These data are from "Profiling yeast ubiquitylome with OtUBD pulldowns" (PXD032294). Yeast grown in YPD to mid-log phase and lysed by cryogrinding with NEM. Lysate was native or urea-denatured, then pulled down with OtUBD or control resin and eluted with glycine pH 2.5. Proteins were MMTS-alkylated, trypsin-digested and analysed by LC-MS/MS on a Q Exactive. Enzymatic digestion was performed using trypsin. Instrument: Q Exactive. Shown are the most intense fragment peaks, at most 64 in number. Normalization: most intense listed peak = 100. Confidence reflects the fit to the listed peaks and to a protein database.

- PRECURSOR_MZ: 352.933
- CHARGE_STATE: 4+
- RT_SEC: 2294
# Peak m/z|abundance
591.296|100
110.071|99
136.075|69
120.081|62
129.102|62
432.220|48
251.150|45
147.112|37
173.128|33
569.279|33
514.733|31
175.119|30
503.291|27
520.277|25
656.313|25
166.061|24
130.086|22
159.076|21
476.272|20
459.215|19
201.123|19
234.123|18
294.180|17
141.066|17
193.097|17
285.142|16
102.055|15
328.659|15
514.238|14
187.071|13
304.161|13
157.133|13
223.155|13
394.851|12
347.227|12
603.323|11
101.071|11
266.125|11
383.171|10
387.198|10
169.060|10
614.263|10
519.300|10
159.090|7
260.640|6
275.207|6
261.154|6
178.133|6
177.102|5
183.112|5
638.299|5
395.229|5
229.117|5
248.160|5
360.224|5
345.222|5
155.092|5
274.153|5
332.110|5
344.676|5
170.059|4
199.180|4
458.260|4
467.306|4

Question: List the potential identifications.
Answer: LLHQGGFSHQER [confident, 99%]

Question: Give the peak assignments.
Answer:
175.119 → y1
304.161 → y2
432.220 → y3
569.279 → y4
285.142 → y4^2
656.313 → y5
328.659 → y5^2
459.215 → y8^2
394.851 → y10^3
638.299 → y5-18
514.238 → y9-18^2
514.733 → y9-17^2
199.180 → a2
101.071 → Imm-Q
102.055 → Imm-E
110.071 → Imm-H
120.081 → Imm-F

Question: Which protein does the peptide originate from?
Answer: Guanine nucleotide-binding protein alpha-1 subunit (GPA1, P08539), residues 63 to 74.